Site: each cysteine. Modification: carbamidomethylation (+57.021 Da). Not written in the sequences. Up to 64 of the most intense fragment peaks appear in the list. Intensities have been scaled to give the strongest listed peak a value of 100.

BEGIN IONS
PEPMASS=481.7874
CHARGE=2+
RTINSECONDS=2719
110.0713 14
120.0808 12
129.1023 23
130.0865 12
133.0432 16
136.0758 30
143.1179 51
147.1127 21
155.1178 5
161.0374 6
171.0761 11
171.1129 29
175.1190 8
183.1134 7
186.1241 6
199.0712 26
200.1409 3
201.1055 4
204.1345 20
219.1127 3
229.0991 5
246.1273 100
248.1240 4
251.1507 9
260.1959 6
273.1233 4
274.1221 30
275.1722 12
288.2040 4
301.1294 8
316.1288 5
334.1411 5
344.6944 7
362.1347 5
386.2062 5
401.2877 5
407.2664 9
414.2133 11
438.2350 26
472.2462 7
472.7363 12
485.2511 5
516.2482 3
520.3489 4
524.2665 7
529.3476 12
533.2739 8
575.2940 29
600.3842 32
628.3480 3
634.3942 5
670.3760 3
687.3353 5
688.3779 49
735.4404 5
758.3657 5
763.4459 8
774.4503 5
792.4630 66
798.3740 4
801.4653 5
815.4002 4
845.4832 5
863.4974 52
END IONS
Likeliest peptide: VAGTNLFIK (confidence 99%)
PTMs: none | Chemical formula: C45H75N11O12 | Precursor error: +0.6 ppm | Backbone bonds with an ion: 8 of 8 | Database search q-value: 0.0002 | Source protein: Cystatin-B (Cstb, Q62426) | Protein's organism: Mus musculus | Residues whose order the peaks leave open: none
Matched peaks:
147.1127,y1
260.1959,y2
407.2664,y3
520.3489,y4
634.3942,y5
735.4404,y6
792.4630,y7
863.4974,y8
171.1129,b2
129.1023,y1-H2O
130.0865,y1-NH3
774.4503,y7-H2O
845.4832,y8-H2O
143.1179,a2
200.1409,a3
386.2062,internal GTNL
120.0808,F immonium

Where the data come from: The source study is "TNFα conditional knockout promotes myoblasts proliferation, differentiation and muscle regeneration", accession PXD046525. Taxon: Mus musculus. Conditions of this sample: material: primary myoblasts; genotype: floxed control (Tnf flox); time: 2 days differentiation; extract: cytoplasmic protein fraction. The peptides come from proteins digested with trypsin. Acquired on Orbitrap Exploris 480 with HCD.